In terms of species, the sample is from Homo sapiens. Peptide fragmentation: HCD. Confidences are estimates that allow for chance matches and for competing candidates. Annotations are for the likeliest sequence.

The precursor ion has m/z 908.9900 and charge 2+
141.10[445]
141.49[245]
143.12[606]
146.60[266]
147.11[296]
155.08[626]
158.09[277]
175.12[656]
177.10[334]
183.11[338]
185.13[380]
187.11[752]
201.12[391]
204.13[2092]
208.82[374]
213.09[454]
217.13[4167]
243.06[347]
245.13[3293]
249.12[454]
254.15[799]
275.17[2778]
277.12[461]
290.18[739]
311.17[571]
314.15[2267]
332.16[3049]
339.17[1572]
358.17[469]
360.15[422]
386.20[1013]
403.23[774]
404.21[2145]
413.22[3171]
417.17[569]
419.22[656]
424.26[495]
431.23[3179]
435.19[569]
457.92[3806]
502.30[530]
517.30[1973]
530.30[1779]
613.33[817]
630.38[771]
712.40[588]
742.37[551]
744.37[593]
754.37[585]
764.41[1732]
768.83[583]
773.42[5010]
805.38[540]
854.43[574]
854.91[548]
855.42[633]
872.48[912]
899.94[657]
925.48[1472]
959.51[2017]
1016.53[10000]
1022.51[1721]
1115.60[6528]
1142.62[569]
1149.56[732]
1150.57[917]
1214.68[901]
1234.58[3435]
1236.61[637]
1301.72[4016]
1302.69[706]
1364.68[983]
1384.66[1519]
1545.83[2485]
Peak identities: 204.13 y2, 275.17 y3, 404.21 y4, 517.30 y5, 630.38 y6, 872.48 y8, 959.51 y9, 1016.53 y10, 1115.60 y11, 1214.68 y12, 1545.83 y15, 773.42 y15++, 187.11 y2-NH3, 386.20 y4-H2O, 764.41 y15-H2O++, 254.15 b3-H2O, 183.11 SI-H2O internal, 201.12 SI internal, 217.13 PF-CO internal, 245.13 PF internal, 314.15 PFS-H2O internal, 332.16 PFS internal, 358.17 VGSN internal, 431.23 PFSV internal, 530.30 PFSVV internal
Possible sequences:
- ASIPFSVVGSNQLIEAKG (99%)
PTMs: none; Chemical formula: C81H133N21O26; Calculated mass: 1815.9731 Da; Error: -4.2 ppm; Share of listed intensity explained: 58%; Cleavages seen: 11 of 17; Protein: Septin-2 (SEPTIN2, Q15019); Taxon: Homo sapiens; Neutral mass: 1815.965 Da